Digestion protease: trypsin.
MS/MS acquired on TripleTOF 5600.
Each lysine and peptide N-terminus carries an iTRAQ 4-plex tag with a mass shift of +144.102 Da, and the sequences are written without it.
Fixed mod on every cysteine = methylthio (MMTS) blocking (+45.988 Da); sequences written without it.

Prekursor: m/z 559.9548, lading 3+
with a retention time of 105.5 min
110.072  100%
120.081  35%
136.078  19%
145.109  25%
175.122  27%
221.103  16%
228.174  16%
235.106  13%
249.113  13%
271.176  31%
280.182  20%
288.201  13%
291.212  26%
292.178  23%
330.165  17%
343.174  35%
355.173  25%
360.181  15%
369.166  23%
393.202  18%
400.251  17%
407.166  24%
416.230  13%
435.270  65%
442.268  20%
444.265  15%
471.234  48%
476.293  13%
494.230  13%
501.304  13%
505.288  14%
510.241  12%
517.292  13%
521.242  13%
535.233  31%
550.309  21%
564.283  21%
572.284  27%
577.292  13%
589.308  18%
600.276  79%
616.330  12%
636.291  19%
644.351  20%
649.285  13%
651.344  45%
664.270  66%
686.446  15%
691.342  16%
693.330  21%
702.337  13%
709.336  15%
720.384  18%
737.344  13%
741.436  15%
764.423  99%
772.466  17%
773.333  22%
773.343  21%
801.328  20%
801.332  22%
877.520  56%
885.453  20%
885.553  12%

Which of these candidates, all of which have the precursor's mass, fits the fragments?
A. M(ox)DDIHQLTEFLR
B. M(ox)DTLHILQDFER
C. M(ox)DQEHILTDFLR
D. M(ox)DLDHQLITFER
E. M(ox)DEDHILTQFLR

Option C. The number of matched b and y ions is 4 for A, 2 for B, 11 for C, 2 for D and 4 for E.

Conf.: firm
Annotation: 110.07 = Imm-H; 120.08 = Imm-F; 145.11 = tag ion; 175.12 = y1; 271.18 = y2-NH3; 288.20 = y2; 330.17 = int LTD; 343.17 = b2-CH4SO; 407.17 = b2; 435.27 = y3; 471.23 = b3-CH4SO; 535.23 = b3; 550.31 = y4; 600.28 = b4-CH4SO; 651.34 = y5; 664.27 = b4; 764.42 = y6; 773.33 = a5; 801.33 = b5; 877.52 = y7